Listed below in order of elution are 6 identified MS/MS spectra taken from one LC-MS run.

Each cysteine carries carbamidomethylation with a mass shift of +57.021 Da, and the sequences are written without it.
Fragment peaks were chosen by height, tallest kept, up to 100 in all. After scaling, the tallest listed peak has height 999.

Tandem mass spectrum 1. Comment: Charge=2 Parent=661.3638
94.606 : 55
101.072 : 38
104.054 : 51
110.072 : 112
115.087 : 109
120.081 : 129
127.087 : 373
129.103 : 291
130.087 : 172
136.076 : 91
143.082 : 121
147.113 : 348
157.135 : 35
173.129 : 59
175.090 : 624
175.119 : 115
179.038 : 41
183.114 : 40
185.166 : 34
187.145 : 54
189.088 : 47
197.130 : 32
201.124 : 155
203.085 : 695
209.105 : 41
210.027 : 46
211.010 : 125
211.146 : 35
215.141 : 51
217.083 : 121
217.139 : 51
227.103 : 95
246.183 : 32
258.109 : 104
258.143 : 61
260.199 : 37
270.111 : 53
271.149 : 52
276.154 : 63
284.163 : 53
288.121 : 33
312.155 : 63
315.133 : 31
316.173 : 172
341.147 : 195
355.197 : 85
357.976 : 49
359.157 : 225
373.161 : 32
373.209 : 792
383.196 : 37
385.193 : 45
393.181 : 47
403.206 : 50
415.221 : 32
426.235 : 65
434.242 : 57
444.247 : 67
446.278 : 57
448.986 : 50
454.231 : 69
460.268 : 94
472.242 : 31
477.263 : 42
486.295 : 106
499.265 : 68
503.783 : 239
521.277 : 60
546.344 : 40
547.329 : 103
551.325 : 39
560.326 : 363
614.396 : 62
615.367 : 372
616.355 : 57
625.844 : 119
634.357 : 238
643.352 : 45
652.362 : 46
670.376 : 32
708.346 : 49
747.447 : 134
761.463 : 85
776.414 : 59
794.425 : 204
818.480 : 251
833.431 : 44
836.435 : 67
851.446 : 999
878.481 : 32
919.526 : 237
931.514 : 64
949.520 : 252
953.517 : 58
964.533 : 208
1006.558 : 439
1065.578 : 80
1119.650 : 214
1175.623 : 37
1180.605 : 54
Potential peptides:
  AMLSTGFKIPEK: 99%
Error: +1.4 ppm
Cleavages seen: 11 of 11
Organism: Mus musculus
Order not fixed by the main ion series: none
Fragment matches: 147.11: y1, 276.15: y2, 373.21: y3, 486.30: y4, 614.40: y5, 761.46: y6, 818.48: y7, 919.53: y8, 460.27: y8++, 1006.56: y9, 503.78: y9++, 1119.65: y10, 560.33: y10++, 625.84: y11++, 203.09: b2, 316.17: b3, 403.21: b4, 708.35: b7, 836.44: b8, 949.52: b9, 1175.62: b11, 129.10: y1-H2O, 130.09: y1-NH3, 258.14: y2-H2O, 355.20: y3-H2O, 551.33: y10-H2O++, 385.19: b4-H2O, 931.51: b9-H2O, 175.09: a2, 652.36: prec-H2O++, 173.13: int. LS-CO, 183.11: int. LS-H2O, 189.09: int. ST, 201.12: int. LS, 211.15: int. IP, 227.10: int. PE, 393.18: int. STGF, 434.24: int. TGFK, 446.28: int. GFKI, 104.05: imm. M, 120.08: imm. F
Probably mixed in: AADTIGYPVM[Oxidation]IR [z=2] - 143.08: b2, 175.12: y1, 258.11: b3, 359.16: b4, 472.24: b5, 794.43: y6, 851.45: y7, 964.53: y8, 1065.58: y9, 1180.61: y10

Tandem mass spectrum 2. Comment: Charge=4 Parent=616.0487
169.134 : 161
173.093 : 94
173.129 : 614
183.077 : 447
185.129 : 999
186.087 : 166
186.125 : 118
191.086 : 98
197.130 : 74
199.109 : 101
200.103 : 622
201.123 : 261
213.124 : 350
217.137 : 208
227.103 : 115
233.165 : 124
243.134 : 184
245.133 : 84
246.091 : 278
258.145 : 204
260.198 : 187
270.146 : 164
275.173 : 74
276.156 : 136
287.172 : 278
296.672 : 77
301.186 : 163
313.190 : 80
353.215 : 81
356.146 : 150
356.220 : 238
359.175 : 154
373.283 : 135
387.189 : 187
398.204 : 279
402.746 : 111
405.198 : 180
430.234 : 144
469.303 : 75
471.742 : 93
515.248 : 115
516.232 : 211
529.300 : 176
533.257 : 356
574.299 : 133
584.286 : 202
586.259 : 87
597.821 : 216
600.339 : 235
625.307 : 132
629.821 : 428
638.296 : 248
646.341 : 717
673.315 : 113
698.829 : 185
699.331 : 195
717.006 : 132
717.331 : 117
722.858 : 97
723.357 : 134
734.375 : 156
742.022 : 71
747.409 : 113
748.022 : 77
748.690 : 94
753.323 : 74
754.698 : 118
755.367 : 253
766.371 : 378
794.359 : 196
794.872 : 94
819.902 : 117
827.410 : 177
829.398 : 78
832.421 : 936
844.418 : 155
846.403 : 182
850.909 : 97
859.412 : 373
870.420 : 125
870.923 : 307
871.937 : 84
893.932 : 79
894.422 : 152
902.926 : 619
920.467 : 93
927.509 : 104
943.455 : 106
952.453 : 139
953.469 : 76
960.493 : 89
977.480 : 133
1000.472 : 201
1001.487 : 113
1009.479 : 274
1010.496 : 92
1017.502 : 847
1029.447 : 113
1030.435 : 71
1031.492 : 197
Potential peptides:
  AQIMNVSWSADHRVIDGATM[Oxidation]SR: 99%
Error: +0.8 ppm
Cleavages seen: 11 of 21
Organism: Mus musculus
Order not fixed by the main ion series: A1-Q2, A10-D11, H12-I15, G17-R22
Fragment matches: 638.30: y6, 753.32: y7, 629.82: y11++, 722.86: y13++, 766.37: y14++, 859.41: y15++, 902.93: y16++, 952.45: y17++, 1009.48: y18++, 673.32: y18+++, 717.01: y19+++, 754.70: y20+++, 200.10: b2, 313.19: b3, 574.30: y6-CH4SO, 597.82: y11-CH4SO++, 734.38: y14-CH4SO++, 827.41: y15-CH4SO++, 850.91: y15-NH3++, 870.92: y16-CH4SO++, 893.93: y16-H2O++, 894.42: y16-NH3++, 920.47: y17-CH4SO++, 943.46: y17-H2O++, 977.48: y18-CH4SO++, 183.08: b2-NH3, 1000.47: b9-NH3, 359.18: int. IMN, 723.36: y13++ isotope

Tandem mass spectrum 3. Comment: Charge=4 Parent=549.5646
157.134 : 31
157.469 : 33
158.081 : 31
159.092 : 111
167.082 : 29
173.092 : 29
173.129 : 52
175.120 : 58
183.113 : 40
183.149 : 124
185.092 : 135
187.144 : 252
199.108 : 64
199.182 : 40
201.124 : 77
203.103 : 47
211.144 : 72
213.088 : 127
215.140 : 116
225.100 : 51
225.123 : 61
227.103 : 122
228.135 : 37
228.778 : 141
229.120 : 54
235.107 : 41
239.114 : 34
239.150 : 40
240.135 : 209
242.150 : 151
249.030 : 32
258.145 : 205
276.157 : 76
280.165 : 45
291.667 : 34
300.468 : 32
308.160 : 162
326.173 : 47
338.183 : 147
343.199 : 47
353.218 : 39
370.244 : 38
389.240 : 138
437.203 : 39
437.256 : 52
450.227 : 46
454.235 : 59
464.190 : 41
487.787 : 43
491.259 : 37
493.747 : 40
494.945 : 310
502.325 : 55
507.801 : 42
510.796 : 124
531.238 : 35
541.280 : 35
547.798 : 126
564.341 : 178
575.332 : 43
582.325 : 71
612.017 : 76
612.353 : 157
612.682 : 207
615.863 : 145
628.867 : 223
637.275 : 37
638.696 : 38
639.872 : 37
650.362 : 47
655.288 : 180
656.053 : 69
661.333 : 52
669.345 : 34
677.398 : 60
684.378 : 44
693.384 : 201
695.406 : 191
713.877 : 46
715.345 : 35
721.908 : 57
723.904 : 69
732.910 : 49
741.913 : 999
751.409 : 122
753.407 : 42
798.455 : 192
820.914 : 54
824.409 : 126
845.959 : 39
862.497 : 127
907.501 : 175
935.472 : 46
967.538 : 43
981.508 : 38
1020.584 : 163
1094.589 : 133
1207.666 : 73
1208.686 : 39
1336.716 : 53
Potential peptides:
  ETLQKLPEEIQRDILLEK: 99%
Error: +3.8 ppm
Cleavages seen: 10 of 17
Order not fixed by the main ion series: E1-Q4, Q11-I14, E17-K18
Fragment matches: 276.16: y2, 389.24: y3, 502.33: y4, 507.80: y8++, 564.34: y9++, 628.87: y10++, 693.38: y11++, 741.91: y12++, 494.95: y12+++, 798.46: y13++, 862.50: y14++, 575.33: y14+++, 258.15: y2-H2O, 684.38: y11-H2O++, 732.91: y12-H2O++, 213.09: b2-H2O, 326.17: b3-H2O, 454.24: b4-H2O, 582.33: b5-H2O, 291.67: b5-H2O++, 695.41: b6-H2O, 203.10: a2, 343.20: int. TLQ, 370.24: int. LQK

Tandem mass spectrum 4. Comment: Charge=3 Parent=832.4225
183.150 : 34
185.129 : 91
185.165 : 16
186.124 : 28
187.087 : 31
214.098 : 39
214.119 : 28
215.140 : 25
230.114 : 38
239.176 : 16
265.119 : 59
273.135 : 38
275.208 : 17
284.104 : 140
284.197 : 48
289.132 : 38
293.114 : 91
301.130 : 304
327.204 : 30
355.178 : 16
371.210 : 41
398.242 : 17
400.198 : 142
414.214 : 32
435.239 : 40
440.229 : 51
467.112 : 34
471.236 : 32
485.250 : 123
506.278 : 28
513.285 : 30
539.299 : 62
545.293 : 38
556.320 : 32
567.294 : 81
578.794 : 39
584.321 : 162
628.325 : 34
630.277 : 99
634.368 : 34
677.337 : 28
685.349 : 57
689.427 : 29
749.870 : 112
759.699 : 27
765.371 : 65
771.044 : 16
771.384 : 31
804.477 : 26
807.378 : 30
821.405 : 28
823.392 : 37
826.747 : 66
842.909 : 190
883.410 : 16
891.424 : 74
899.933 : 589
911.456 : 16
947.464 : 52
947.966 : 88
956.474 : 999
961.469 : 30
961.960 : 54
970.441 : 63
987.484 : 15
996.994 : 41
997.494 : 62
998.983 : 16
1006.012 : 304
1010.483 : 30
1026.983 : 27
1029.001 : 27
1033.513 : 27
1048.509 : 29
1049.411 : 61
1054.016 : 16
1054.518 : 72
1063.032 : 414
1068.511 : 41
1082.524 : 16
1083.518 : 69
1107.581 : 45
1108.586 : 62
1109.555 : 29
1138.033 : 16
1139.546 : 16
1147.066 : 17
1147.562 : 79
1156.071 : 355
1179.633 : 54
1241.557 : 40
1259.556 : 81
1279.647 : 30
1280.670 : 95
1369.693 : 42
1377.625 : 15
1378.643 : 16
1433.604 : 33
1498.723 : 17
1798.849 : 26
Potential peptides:
  AIWNVINWENVTERYTACKK: 99%
Error: +1.2 ppm
Cleavages seen: 13 of 19
Organism: Mus musculus
Order not fixed by the main ion series: A1-I2, T12-T16
Fragment matches: 275.21: y2, 435.24: y3, 506.28: y4, 578.79: y9++, 628.33: y10++, 1369.69: y11, 685.35: y11++, 1498.72: y12, 749.87: y12++, 842.91: y13++, 1798.85: y14, 899.93: y14++, 956.47: y15++, 1006.01: y16++, 1063.03: y17++, 1156.07: y18++, 771.04: y18+++, 185.13: b2, 371.21: b3, 485.25: b4, 584.32: b5, 1139.55: y9-NH3, 891.42: y14-NH3++, 947.46: y15-H2O++, 947.97: y15-NH3++, 997.49: y16-NH3++, 1054.02: y17-H2O++, 1054.52: y17-NH3++, 1147.07: y18-H2O++, 1147.56: y18-NH3++, 567.29: b5-NH3, 826.75: prec-NH3+++, 186.12: int. NV-CO, 214.12: int. NV, 265.12: int. YT, 273.14: int. WN-CO, 289.13: int. CK, 301.13: int. WN, 327.20: int. NVI, 400.20: int. WNV, 414.21: int. IWN, 513.29: int. IWNV, 771.38: y18+++ isotope
Probably mixed in: VALVTASTDGIGFAIAR [z=2] - 284.20: b3, 634.37: y6, 804.48: y8, 1107.58: y11

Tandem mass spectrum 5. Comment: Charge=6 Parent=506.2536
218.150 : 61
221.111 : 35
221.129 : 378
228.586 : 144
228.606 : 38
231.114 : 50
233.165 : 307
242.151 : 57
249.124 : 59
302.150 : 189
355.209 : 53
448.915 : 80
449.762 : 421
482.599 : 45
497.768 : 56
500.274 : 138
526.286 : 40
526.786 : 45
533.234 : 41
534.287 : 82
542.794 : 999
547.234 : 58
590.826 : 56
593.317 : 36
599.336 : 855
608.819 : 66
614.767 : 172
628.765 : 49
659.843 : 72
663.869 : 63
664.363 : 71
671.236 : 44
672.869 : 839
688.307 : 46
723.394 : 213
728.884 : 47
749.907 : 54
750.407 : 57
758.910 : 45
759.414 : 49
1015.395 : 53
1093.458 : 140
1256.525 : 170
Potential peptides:
  LQEGYDHSYYFIATFIADHIRHHAK: 90%
Error: +1.7 ppm
Cleavages seen: 11 of 24
Organism: Mus musculus
Order not fixed by the main ion series: L1-Q2, E3-Y9, F11-I12, A17-D18, H19-H22, A24-K25
Fragment matches: 218.15: y2, 355.21: y3, 449.76: y7++, 542.79: y9++, 599.34: y10++, 672.87: y11++, 448.92: y11+++, 723.39: y12++, 482.60: y12+++, 758.91: y13++, 242.15: b2, 1093.46: b9, 547.23: b9++, 1256.53: b10, 628.77: b10++, 590.83: y10-NH3++, 663.87: y11-H2O++, 664.36: y11-NH3++, 749.91: y13-H2O++, 750.41: y13-NH3++, 221.13: int. TF-CO, 231.11: int. TF-H2O, 249.12: int. TF, 759.41: y13++ isotope

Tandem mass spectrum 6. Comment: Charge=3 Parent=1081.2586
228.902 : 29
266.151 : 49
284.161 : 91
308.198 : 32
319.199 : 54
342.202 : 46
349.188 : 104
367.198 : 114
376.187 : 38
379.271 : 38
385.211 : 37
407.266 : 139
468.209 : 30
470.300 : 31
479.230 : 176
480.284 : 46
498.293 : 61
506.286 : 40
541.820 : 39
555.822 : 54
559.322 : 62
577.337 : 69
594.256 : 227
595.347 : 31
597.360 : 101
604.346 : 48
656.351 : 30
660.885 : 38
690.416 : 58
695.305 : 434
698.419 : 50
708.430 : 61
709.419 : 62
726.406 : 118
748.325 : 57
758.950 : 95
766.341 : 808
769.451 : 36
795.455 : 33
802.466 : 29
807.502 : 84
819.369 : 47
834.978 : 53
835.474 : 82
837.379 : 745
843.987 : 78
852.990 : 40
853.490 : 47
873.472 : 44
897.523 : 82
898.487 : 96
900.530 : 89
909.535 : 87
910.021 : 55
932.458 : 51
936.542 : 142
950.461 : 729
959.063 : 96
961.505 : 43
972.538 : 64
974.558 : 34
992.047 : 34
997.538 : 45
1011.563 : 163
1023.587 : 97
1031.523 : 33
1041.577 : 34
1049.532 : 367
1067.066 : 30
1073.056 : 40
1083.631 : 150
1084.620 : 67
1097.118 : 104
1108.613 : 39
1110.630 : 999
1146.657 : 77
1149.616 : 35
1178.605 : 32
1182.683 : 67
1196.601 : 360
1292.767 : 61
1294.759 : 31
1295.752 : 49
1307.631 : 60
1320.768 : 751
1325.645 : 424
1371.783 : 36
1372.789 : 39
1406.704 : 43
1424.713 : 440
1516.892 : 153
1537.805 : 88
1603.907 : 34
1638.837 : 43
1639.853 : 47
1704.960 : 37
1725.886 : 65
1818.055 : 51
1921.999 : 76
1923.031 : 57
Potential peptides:
  LVEISRAQNVPLPVSTLVEFVIAATDCTAK: 99%
Error: +3.4 ppm
Cleavages seen: 23 of 29
Organism: Mus musculus
Order not fixed by the main ion series: L1-E3, I4-R6, T28-K30
Fragment matches: 319.20: y3, 479.23: y4, 594.26: y5, 695.31: y6, 766.34: y7, 837.38: y8, 950.46: y9, 1049.53: y10, 1196.60: y11, 1325.65: y12, 1424.71: y13, 1537.81: y14, 1638.84: y15, 1725.89: y16, 1922.00: y18, 961.51: y18++, 342.20: b3, 698.42: b6, 769.45: b7, 897.52: b8, 1011.56: b9, 506.29: b9++, 1110.63: b10, 555.82: b10++, 604.35: b11++, 1320.77: b12, 660.89: b12++, 709.42: b13++, 1516.89: b14, 758.95: b14++, 1603.91: b15, 802.47: b15++, 1704.96: b16, 852.99: b16++, 1818.06: b17, 909.54: b17++, 959.06: b18++, 1023.59: b19++, 1097.12: b20++, 1146.66: b21++, 748.33: y7-H2O, 819.37: y8-H2O, 932.46: y9-H2O, 1031.52: y10-H2O, 1178.61: y11-H2O, 1307.63: y12-H2O, 1406.70: y13-H2O, 595.35: b11-H2O++, 843.99: b16-H2O++, 900.53: b17-H2O++, 1292.77: a12, 266.15: int. PVS-H2O, 284.16: int. PVS, 308.20: int. PLP, 376.19: int. VEF, 385.21: int. PVST, 407.27: int. VPLP, 498.29: int. PVSTL, 597.36: int. PVSTLV, 853.49: b16++ isotope, 1639.85: y15 isotope

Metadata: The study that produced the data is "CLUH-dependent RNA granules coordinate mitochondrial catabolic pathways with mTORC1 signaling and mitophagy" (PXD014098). The material is from Mus musculus. The study asks how the mRNA-binding protein CLUH organises mitochondrial metabolism in liver cells in response to nutrients. Label-free proteomics compared primary hepatocytes from liver-specific Cluh knockout mice and wild-type littermates, under basal glucose-rich medium and after 2 h of HBSS starvation. Conditions of this sample: material: primary hepatocytes; genotype: liver-specific Cluh knockout. The peptides result from digestion with trypsin. Precursors were fragmented using HCD; instrument: Q Exactive.